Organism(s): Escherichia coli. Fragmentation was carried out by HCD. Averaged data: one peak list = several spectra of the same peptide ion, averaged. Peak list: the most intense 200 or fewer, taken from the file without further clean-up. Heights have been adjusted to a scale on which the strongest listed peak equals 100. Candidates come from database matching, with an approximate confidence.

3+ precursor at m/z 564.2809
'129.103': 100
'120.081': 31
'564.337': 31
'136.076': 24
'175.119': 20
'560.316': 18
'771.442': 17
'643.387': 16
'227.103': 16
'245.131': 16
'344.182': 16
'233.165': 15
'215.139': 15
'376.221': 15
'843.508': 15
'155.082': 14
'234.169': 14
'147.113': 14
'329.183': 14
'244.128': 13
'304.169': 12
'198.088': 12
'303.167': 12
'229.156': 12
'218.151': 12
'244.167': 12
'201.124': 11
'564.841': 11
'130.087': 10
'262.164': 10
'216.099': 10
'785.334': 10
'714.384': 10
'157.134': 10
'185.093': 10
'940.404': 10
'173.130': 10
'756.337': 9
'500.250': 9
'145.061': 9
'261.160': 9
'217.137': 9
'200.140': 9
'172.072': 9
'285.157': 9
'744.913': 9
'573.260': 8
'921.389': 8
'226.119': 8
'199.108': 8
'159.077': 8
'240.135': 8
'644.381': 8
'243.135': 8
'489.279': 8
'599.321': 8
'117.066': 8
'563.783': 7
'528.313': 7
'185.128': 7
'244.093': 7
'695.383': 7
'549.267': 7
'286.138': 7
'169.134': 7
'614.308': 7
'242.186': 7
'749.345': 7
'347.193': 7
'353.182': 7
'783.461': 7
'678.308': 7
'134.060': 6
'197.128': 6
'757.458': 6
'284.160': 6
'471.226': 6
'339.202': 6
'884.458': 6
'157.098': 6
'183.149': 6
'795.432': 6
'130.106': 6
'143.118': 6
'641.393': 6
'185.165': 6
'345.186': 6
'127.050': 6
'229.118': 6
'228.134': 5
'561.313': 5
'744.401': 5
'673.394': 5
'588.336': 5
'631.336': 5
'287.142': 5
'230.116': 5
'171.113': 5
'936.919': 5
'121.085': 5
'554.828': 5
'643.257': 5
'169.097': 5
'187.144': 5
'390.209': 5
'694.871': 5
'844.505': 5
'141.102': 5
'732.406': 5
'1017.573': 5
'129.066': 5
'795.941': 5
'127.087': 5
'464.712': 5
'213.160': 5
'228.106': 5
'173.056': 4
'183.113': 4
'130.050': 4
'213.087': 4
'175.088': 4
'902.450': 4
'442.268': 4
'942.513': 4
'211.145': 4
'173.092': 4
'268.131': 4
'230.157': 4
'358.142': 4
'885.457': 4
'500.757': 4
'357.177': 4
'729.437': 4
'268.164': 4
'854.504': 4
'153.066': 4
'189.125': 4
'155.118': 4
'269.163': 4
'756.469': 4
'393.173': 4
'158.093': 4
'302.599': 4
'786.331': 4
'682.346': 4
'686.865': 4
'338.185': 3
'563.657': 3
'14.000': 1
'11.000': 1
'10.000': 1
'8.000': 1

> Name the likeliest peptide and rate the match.
1) GSALKALEGDAEW[+15.9949]EAK (prob. 99%)

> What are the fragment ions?
117.066 a2, 127.050 b2-H2O, 129.103 y1-H2O, 130.087 y1-NH3, 130.106 y1-H2O 13C, 145.061 b2, 147.113 y1, 198.088 b3-H2O, 200.140 y2-H2O, 201.124 y2-NH3, 216.099 b3, 218.151 y2, 329.183 b4, 347.193 y3, 528.313 b6, 549.267 y4, 573.260 y10-H2O^2, 641.393 b7, 678.308 y5, 749.345 y6, 921.389 y8

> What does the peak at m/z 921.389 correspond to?
That peak, m/z 921.389, is y8: the last 8 residues (GDAEWEAK), charge 1+.

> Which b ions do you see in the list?
b2, b3, b4, b6 and b7.